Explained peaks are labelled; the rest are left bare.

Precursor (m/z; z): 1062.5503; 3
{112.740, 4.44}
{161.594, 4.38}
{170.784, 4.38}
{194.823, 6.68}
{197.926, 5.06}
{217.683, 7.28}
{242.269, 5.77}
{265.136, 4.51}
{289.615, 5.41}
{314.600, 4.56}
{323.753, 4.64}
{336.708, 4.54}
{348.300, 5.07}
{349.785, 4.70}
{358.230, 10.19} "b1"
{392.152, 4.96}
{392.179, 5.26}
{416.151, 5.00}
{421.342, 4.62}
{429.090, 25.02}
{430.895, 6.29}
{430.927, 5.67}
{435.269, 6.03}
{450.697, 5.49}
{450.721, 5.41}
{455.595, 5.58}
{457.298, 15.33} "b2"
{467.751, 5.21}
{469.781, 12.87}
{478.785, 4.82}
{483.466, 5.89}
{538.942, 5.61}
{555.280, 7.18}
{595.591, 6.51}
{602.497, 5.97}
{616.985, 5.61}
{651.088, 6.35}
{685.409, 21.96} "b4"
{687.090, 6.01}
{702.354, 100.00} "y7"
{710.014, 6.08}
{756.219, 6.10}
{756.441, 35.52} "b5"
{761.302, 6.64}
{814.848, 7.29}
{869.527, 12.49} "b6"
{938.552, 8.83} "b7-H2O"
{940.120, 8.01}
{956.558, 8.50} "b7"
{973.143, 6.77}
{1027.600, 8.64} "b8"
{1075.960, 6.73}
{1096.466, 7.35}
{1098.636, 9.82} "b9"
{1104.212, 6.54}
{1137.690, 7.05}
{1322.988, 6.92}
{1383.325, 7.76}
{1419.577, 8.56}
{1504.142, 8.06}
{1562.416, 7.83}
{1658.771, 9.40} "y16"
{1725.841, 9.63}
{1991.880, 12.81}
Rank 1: (+229.16)-QVIDAISAAISQTPGC(+57.02)SLLDVDPGASTNR
Estimated probability: 90%
Next best: nothing close
PTMs: a TMT 6/10/11-plex tag on the N-terminus and carbamidomethylation on C16
Elemental formula: C131[13C]4H226N37[15N]O48S
Mass error: +1.7 ppm
Matched intensity: 41%
Source protein: Formimidoyltransferase-cyclodeaminase (A0A3Q2GP33)
Residues: 18-46
Organism: Cyprinodon variegatus
Measured neutral mass: 3184.629 Da

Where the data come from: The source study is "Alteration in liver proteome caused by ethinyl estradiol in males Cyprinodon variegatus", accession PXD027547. Organism(s): Cyprinodon variegatus. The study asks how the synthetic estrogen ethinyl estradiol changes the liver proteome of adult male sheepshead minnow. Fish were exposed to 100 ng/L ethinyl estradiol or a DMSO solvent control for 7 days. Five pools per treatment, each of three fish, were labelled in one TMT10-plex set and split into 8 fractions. Enzyme: trypsin. MS/MS acquired on LTQ Orbitrap Elite.